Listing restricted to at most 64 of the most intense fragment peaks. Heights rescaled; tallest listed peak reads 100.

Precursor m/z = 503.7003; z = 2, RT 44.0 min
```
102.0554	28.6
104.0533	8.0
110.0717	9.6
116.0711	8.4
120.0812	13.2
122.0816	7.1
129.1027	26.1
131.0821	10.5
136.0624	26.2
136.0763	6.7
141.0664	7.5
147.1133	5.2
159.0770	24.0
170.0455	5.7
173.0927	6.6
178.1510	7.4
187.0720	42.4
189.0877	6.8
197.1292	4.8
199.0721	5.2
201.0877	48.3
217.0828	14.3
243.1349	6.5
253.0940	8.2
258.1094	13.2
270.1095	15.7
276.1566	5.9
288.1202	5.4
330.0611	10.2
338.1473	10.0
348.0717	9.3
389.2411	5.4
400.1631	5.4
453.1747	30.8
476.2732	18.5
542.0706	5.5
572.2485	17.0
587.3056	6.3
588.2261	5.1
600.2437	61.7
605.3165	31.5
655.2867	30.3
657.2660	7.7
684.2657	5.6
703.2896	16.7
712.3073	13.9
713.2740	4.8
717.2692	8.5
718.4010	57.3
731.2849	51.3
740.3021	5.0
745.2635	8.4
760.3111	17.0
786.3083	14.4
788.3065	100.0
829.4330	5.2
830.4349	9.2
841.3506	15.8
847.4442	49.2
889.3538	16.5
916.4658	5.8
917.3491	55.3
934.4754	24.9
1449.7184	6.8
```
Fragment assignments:
m/z 201.0877: b2 +AE
m/z 338.1473: b3 +H
m/z 453.1747: b4 +D
m/z 600.2437: b5 +F
m/z 731.2849: b6 +M
m/z 788.3065: b7 +G
m/z 917.3491: b8 +E
m/z 258.1094: y3-H2O
m/z 713.2740: b6-H2O
m/z 173.0927: a2
m/z 572.2485: a5
m/z 703.2896: a6
m/z 760.3111: a7
m/z 889.3538: a8
m/z 400.1631: int HDF
m/z 102.0554: imm. E
m/z 104.0533: imm. M
m/z 110.0717: imm. H
m/z 120.0812: imm. F
Peptide call: AEHDFMGEA - confident, 99%
Mods: none; Formula: C42H59N11O16S; Precursor mass error: -0.1 ppm; Matched intensity: 46%; Taxon: Homo sapiens; Order not fixed by the main ion series: A1-E2

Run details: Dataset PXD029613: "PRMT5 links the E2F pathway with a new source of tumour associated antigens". Taxonomy: Homo sapiens. No protease digestion was performed before the peptides were measured. The mass spectrometer was Orbitrap Fusion Lumos.